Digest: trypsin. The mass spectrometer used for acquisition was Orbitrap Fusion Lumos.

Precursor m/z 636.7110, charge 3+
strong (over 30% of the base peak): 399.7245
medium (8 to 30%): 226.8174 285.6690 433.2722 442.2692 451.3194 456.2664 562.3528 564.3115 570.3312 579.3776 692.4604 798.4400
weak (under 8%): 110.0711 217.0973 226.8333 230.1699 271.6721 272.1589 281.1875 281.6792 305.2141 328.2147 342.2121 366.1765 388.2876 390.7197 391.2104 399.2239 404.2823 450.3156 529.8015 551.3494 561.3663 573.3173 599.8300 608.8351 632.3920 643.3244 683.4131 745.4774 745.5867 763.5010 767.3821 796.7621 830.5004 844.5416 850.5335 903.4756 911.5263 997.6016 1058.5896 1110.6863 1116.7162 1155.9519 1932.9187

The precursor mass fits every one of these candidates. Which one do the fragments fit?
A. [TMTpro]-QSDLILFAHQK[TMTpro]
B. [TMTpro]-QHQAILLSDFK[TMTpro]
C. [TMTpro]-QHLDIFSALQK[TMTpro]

C, peptide [TMTpro]-QHLDIFSALQK[TMTpro].

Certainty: 99%
Peaks accounted for:
ion	m/z
y1	451.32
y2	579.38
y3	692.46
y4	763.50
y5	850.53
y6	997.60
y7	1110.69
b1	433.27
b2	570.33
b2++	285.67
b3	683.41
b3++	342.21
b4	798.44
b4++	399.72
b5	911.53
b5++	456.27
b6	1058.59
b6++	529.80
b7++	573.32
b8++	608.84
y2-H2O	561.37
y2-NH3	562.35
y2-NH3++	281.68
b4-H2O++	390.72
b4-NH3++	391.21
b7-H2O++	564.31
b8-H2O++	599.83
internal-SAL	272.16
internal-HLD	366.18
H immonium	110.07
intact tag	305.21